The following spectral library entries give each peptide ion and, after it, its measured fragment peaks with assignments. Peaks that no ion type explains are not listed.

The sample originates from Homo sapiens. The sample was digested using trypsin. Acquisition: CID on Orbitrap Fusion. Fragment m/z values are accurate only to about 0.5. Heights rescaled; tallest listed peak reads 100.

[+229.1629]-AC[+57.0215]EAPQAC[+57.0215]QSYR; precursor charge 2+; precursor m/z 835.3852
273.21 | 4 a1
301.21 | 10 b1
425.27 | 3 y3
433.28 | 6 a2
461.29 | 13 b2
562.28 | 22 a3
590.23 | 63 b3
633.32 | 10 a4
661.26 | 73 b4
662.23 | 7 b4 isotope
696.10 | 3 y5-NH3
713.25 | 8 y5
758.12 | 4 b5
784.18 | 11 y6
826.52 | 28 prec-H2O++
886.33 | 21 b6
912.23 | 3 y7
957.33 | 26 b7
992.15 | 6 y8-NH3
1009.46 | 100 y8
1080.18 | 54 y9
1081.20 | 13 y9 isotope
1117.21 | 10 b8
1209.23 | 15 y10
1210.37 | 3 y10 isotope
1245.34 | 10 b9
1314.37 | 3 b10-H2O
1332.42 | 7 b10
1369.42 | 28 y11
1370.43 | 6 y11 isotope
1477.52 | 3 b11-H2O
1495.69 | 9 b11
1496.67 | 3 b11 isotope
Reliability: 99%